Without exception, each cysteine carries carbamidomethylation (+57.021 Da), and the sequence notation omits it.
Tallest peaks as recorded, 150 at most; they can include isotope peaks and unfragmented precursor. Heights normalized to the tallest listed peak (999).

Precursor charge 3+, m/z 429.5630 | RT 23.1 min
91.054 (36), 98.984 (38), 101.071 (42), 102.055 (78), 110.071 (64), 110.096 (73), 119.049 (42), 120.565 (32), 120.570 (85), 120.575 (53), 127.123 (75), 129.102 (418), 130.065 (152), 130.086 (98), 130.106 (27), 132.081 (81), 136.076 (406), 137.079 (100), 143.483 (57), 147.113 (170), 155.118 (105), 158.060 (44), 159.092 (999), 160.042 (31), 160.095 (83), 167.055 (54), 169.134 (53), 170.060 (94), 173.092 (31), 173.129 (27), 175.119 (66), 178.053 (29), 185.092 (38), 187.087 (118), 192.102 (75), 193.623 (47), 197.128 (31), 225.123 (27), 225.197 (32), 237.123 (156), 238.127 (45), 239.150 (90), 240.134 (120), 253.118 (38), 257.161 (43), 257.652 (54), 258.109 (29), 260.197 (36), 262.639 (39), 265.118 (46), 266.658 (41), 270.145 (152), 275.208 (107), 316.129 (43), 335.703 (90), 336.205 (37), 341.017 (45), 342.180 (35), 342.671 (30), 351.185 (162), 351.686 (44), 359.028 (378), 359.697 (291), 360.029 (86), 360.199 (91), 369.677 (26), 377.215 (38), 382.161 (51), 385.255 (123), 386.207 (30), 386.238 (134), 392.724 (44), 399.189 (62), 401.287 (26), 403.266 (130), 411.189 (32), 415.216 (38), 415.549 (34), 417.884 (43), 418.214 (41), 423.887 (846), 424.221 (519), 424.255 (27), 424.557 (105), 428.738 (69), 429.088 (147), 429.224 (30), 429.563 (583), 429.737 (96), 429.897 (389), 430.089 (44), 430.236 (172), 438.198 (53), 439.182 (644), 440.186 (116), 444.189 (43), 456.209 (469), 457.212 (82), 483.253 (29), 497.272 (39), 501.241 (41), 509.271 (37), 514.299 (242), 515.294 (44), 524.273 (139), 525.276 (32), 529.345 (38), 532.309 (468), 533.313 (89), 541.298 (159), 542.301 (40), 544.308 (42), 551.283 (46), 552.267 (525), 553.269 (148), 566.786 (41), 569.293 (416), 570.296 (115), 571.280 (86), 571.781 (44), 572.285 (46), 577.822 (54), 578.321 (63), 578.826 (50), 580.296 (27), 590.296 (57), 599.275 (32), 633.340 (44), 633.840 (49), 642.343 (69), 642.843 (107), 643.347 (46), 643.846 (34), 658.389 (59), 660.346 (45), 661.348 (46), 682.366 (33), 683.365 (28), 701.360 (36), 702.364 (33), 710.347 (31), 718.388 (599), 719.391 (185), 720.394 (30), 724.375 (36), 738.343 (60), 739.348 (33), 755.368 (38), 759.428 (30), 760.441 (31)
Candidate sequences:
  (+26.02)-KDEGIWEQKK, good
Modifications: an acetaldehyde adduct on the N-terminus
Calculated monoisotopic mass: 1285.6667 Da
Matched intensity: 66%
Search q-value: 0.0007
Protein match: Mitotic chromosome and X-chromosome-associated protein mix-1 (mix-1, Q09591)
Organism: Caenorhabditis elegans
Measured neutral mass: 1285.667 Da
Order not fixed by the main ion series: none
Peak labels: imm(W) (159.092), prec-17^3 (423.887), b4-17 (439.182), y5 (718.388), prec^3 (429.563), b5-17 (552.267), prec-17^3 13C (424.221), b4 (456.209), y4 (532.309), y1-18 (129.102), b5 (569.293), prec^3 13C (429.897), y5^2 (359.697), y4-18 (514.299), y5 13C (719.391), y1 (147.113), y5-17^2 (351.185), a5 (541.298), b2 (270.145), b5-17 13C (553.269), y3-17 (386.238), y3 (403.266), y3-18 (385.255), b4-17 13C (440.186), b5 13C (570.296), y2 (275.208), prec-17^3 13C2 (424.557), b1 (155.118), y1-17 (130.086), y5^2 13C (360.199), y4 13C (533.313), imm(W) 13C (160.095), b4 13C (457.212), imm(E) (102.055), a1 (127.123), b3 (399.189), b6-17 (738.343), y4-18^2 (257.652), b4-18 (438.198), b3-17 (382.161), y3-17^2 (193.623), internal-WEQK (572.285), b5-18 (551.283), y5-17^2 13C (351.686), internal-QK (257.161), internal-WE (316.129), internal-WEQ (444.189), imm(Q) (101.071), y9^2 (566.786), y4^2 (266.658), a5 13C (542.301), b2-17 (253.118), b6 (755.368), y8^2 (509.271), y5-17 (701.360), b6-17 13C (739.348), y5-17 13C (702.364), y5 13C2 (720.394), internal-EQ (258.109), y1-18 13C (130.106), b6-17^2 (369.677)

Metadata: Sample: Caenorhabditis elegans. The sample: treatment: BS3 cross-linking; dose: 0.5 mM BS3; extract: in-gel trypsin digest of cross-linked bands. Proteolytic enzyme: trypsin. The mass spectrometer used for acquisition was Orbitrap Ascend.